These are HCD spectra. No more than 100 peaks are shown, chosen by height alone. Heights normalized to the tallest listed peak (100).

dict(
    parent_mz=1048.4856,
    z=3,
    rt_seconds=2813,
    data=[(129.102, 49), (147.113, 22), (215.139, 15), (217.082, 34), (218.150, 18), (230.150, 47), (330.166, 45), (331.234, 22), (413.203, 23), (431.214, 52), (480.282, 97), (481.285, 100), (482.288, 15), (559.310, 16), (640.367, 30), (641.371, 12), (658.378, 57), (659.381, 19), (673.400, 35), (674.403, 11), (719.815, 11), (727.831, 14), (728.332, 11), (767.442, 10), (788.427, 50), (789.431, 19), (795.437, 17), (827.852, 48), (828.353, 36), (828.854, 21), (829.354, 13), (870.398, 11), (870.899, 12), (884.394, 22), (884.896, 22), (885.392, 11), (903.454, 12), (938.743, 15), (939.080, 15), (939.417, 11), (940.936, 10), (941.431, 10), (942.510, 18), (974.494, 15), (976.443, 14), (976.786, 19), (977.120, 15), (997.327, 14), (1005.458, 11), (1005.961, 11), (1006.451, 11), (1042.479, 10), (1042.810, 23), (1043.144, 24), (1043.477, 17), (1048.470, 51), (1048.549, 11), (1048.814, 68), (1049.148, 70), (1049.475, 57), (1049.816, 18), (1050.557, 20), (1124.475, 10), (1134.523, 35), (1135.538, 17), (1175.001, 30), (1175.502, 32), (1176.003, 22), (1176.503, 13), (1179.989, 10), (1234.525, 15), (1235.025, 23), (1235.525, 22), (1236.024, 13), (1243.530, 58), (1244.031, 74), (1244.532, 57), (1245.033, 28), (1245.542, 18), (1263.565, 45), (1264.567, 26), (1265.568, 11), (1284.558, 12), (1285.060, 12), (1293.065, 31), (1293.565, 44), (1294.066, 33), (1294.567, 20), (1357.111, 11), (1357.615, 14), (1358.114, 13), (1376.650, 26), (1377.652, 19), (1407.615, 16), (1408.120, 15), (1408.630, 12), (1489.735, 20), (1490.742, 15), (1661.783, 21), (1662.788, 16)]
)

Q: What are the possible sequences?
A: {"TDLTKVHTEC[Carbamidomethyl]C[Carbamidomethyl]HGDLLEC[Carbamidomethyl]ADDRADLAK": 0.99}

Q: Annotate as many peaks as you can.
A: 147.113 [y1+ +K], 218.150 [y2+ +A], 331.234 [y3+ +L], 673.400 [y6+ +RAD], 788.427 [y7+ +D], 903.454 [y8+ +D], 974.494 [y9+ +A], 1134.523 [y10+ +C[Carbamidomethyl]], 1263.565 [y11+ +E], 1376.650 [y12+ +L], 1489.735 [y13+ +L], 1661.783 [y15+ +GD], 1124.475 [y19++], 1175.001 [y20++ +T], 1243.530 [y21++ +H], 1293.065 [y22++ +V], 1357.111 [y23++ +K], 217.082 [b2+ +TD], 330.166 [b3+ +L], 431.214 [b4+ +T], 559.310 [b5+ +K], 658.378 [b6+ +V], 795.437 [b7+ +H], 827.852 [b14++], 884.394 [b15++ +L], 940.936 [b16++ +L], 1005.458 [b17++ +E], 129.102 [y1-H2O+], 1234.525 [y21-H2O++], 1284.558 [y22-NH3++], 413.203 [b4-H2O+], 640.367 [b6-H2O+], 767.442 [a7+], 1042.479 [precursor-H2O+++], 1042.810 [precursor-NH3+++], 215.139 [int(LT)], 230.150 [int(TK)], 641.371 [b6-H2O+ M+1], 659.381 [b6+ M+1], 674.403 [y6+ M+1], 789.431 [y7+ M+1], 828.353 [b14++ M+1], 828.854 [b14++ M+2], 829.354 [b14++ M+3], 884.896 [b15++ M+1], 885.392 [b15++ M+2], 941.431 [b16++ M+1], 1005.961 [b17++ M+1], 1043.144 [precursor-NH3+++ M+1], 1043.477 [precursor-NH3+++ M+2], 1175.502 [y20++ M+1], 1176.003 [y20++ M+2], 1176.503 [y20++ M+3], 1235.025 [y21-H2O++ M+1], 1235.525 [y21-H2O++ M+2], 1236.024 [y21-H2O++ M+3], 1244.031 [y21++ M+1], 1244.532 [y21++ M+2], 1245.033 [y21++ M+3], 1264.567 [y11+ M+1], 1265.568 [y11+ M+2], 1285.060 [y22-NH3++ M+1], 1293.565 [y22++ M+1], 1294.066 [y22++ M+2], 1294.567 [y22++ M+3], 1357.615 [y23++ M+1], 1358.114 [y23++ M+2], 1377.652 [y12+ M+1], 1490.742 [y13+ M+1], 1662.788 [y15+ M+1]

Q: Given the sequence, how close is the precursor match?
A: theoretical_mz=1048.4779; error=+7.4 ppm.